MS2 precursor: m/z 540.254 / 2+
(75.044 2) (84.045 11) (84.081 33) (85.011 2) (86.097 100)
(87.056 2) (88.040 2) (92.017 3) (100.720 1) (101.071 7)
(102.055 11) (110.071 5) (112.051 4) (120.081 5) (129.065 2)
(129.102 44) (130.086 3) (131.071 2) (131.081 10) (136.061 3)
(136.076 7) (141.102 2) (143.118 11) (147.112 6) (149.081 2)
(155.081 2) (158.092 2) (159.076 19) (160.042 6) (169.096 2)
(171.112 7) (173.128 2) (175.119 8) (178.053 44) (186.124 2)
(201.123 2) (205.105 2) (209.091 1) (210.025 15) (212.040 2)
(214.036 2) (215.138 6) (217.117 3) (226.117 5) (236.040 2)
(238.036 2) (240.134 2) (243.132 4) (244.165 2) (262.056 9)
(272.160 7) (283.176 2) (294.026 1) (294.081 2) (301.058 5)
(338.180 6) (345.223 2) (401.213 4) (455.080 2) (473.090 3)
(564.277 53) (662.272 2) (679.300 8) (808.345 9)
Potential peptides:
- TGLEDPERY [secure, 98%]
Protein match: Myosin-10 (MYH10, P35580) | Species: Homo sapiens | Neutral mass: 1078.493 Da | Peptide ends: one end was not made by the enzyme
Assignments: imm(E-H2O) 84.05, imm(L/I) 86.10, imm(D) 88.04, imm(E) 102.06, a2 131.08, imm(Y) 136.08, int GL-CO 143.12, b2 159.08, int GL 171.11, int LE-CO 215.14, int LE 243.13, a3 244.17, b3 272.16, y2 338.18, y4 564.28, y5-NH3 662.27, y5 679.30, y6 808.35

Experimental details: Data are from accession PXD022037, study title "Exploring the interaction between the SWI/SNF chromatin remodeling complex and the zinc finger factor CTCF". The biological material was derived from Homo sapiens. Affinity purification mass spectrometry of CTCF immunoprecipitates from a Wilms tumour cell line overexpressing CTCF, to map co-associated SWI/SNF chromatin remodeling complex subunits. Lysates were treated with or without Benzonase to remove DNA/RNA-mediated associations, and an IgG immunoprecipitation served as negative control. Sample conditions: strain: WiT49; material: cell lysate immunoprecipitate; genotype: CTCF overexpression; treatment: anti-CTCF immunoprecipitation; lysate pretreatment: Benzonase. Proteins were cut into peptides with trypsin. Spectra were acquired by HCD fragmentation; the instrument was Q Exactive HF.